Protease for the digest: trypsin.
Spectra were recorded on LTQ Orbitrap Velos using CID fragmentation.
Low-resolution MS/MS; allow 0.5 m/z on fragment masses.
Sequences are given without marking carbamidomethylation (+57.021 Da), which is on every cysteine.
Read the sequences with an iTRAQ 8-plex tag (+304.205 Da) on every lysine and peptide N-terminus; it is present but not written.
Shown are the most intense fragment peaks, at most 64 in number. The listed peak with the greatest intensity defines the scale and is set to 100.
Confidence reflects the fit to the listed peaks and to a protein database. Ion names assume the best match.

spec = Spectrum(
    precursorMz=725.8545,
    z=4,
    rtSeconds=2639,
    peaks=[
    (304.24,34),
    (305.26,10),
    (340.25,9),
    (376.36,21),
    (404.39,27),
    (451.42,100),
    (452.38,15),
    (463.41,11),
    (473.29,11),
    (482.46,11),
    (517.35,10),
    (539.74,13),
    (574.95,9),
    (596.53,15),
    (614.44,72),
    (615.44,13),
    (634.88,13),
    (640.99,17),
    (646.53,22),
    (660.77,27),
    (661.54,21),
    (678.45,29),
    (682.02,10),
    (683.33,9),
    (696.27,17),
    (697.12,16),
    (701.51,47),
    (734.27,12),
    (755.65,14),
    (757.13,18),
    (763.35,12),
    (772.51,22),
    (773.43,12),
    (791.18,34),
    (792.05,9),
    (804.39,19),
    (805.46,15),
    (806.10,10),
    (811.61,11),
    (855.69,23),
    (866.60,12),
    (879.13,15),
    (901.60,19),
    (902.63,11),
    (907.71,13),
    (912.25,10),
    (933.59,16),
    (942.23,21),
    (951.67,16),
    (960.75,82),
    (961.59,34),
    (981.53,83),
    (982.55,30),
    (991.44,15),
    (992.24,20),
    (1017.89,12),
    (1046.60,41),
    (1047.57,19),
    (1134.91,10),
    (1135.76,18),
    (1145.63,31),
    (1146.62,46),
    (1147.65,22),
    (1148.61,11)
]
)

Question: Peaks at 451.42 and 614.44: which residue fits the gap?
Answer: Gap of 163.02 observed, consistent with residue mass 163.06 for tyrosine (Y).

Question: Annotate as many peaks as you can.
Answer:
ion	m/z
y1	451.42
y2	614.44
y3	701.51
y4	772.51
y5	901.60
y9^2	646.53
y10^2	682.02
y11^2	755.65
y12^2	791.18
y13^2	855.69
y14^2	912.25
y15^2	960.75
b1	376.36
b2	463.41
b4	678.45
b6	866.60
b7	981.53
b14^2	879.13
b15^2	907.71
y1 13C	452.38
y2 13C	615.44
y4 13C	773.43
y5 13C	902.63
b7 13C	982.55

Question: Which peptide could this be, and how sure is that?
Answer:
1. ASSQSTDPLEAM(ox)AM(ox)GSVEASYK 0.99